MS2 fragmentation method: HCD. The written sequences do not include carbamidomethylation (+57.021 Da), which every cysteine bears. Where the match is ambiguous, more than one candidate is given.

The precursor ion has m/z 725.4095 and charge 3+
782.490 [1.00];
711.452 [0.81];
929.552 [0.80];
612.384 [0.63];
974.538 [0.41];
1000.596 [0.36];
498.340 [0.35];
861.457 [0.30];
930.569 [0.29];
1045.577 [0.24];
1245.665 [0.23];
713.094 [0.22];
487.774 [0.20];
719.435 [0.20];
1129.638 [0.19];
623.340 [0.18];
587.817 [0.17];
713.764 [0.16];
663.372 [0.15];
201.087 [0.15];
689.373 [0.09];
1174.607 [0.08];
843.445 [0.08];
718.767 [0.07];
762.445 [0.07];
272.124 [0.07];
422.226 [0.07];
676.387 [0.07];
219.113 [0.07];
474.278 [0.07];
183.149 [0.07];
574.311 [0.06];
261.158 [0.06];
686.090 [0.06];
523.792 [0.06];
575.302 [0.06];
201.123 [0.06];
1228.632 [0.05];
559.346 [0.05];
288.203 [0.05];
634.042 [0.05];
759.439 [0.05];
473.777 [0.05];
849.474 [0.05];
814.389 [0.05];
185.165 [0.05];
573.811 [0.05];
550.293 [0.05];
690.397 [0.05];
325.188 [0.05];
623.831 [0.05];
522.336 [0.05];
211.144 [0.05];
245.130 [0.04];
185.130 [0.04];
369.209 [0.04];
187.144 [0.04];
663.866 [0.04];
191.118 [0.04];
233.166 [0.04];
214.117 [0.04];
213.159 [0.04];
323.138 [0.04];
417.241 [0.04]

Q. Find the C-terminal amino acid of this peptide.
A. That is arginine (R).

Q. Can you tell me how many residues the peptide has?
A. The peptide is 21 residues long.

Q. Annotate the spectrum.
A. y2 +LR = 288.203 | y4 +PL = 498.340 | y5 +N = 612.384 | y6 +V = 711.452 | y7 +A = 782.490 | y8 +F = 929.552 | y9 +A = 1000.596 | y10 +Q(deam) = 1129.638 | b7 = 689.373 | b9 +TA = 861.457 | b10 +L = 974.538 | b10++ = 487.774 | b11 +A = 1045.577 | b12++ +Q(deam) = 587.817 | b13 +A = 1245.665 | b13++ = 623.340 | b9-H2O = 843.445 | b9-H2O++ = 422.226 | b13-NH3 = 1228.632 | PL-CO internal = 183.149 | AL internal = 185.130 | AF-CO internal = 191.118 | AQ(deam) internal = 201.087 | PL internal = 211.144 | VN internal = 214.117 | AF internal = 219.113 | AQ(deam)A internal = 272.124 | NPL internal = 325.188

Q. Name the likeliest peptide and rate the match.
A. GINHPGITALAQ(deam)AFAVNPLLR (confident, 99%)

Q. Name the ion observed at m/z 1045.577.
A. Peak m/z 1045.577 -> b11: the first 11 residues (GINHPGITALA), charge 1+.

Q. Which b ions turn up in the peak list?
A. b7, b9, b10, b11, b12 and b13.